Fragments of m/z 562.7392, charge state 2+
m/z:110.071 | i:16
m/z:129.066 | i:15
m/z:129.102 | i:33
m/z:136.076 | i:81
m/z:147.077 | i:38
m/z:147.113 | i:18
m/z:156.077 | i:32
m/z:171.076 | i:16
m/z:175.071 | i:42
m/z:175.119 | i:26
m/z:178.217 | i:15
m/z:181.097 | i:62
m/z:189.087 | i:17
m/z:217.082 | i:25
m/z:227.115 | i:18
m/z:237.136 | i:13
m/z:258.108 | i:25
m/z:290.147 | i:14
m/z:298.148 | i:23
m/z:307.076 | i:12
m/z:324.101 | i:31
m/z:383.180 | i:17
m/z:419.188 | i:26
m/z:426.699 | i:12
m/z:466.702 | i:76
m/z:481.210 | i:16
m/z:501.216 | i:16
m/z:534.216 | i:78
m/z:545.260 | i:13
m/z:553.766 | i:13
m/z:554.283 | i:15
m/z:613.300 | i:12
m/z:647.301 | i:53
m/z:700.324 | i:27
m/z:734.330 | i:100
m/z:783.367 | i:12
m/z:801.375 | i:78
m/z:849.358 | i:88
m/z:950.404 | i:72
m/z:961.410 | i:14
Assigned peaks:
175.119	y1 +R
290.147	y2 +D
419.188	y3 +E
534.216	y4 +D
647.301	y5 +L
734.330	y6 +S
849.358	y7 +D
950.404	y8 +T
175.071	b2 +SS
466.702	y8-H2O²⁺
258.108	b3-H2O
147.077	a2
171.076	internal ST-H2O
189.087	internal ST
217.082	internal TD
Proposed sequence: SSTDSLDEDR 0.99
Modifications: none; Theoretical neutral mass: 1123.4629 Da; Backbone bonds with an ion: 8 of 9; Order not shown by the fragments: none

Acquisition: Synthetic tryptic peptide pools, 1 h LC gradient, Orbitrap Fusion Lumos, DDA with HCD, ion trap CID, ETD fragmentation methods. The sample: run type: standard; material: synthetic tryptic peptide pool. Fragment ions were generated by HCD. These are synthetic peptides, not a digest.